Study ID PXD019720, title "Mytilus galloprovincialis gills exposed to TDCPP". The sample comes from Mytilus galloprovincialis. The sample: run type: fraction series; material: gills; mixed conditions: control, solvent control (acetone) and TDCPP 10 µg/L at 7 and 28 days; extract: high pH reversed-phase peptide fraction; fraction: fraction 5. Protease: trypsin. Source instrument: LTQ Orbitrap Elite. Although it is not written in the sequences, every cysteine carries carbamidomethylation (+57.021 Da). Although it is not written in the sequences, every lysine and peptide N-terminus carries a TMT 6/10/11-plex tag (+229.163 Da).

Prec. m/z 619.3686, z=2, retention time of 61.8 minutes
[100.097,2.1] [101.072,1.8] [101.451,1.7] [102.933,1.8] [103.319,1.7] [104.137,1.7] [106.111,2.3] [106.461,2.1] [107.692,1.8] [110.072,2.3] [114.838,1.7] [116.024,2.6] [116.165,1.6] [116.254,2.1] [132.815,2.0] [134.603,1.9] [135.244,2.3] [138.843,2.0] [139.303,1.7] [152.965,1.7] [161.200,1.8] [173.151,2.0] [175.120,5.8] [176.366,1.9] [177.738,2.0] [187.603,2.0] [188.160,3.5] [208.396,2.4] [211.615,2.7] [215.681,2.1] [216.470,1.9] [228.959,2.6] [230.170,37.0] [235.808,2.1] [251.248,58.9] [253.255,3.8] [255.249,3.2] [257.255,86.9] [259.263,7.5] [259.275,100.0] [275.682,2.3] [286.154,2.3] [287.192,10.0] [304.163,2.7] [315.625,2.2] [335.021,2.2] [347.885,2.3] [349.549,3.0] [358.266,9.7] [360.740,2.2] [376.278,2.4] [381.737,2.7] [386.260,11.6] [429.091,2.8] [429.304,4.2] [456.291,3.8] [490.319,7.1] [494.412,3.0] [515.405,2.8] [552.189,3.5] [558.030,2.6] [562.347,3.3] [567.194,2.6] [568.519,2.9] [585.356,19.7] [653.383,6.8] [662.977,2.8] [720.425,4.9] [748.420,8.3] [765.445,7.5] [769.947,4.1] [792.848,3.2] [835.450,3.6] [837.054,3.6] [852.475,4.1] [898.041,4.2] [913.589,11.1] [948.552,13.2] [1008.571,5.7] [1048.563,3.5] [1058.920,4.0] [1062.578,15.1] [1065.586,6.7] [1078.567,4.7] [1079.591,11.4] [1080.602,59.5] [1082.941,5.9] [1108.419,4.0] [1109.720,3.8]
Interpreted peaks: 101.07 [immonium Q], 230.17 [cleaved tag], 287.19 [b_1], 358.27 [a_2], 386.26 [b_2], 429.30 [a_3], 490.32 [y_2], 585.36 [b_4], 653.38 [y_3], 720.43 [a_5], 748.42 [b_5], 835.45 [y_5-17], 852.48 [y_5]
Candidate sequences:
1) GVAQYKN (confidence 0.70)
2) anything else (confidence 0.30)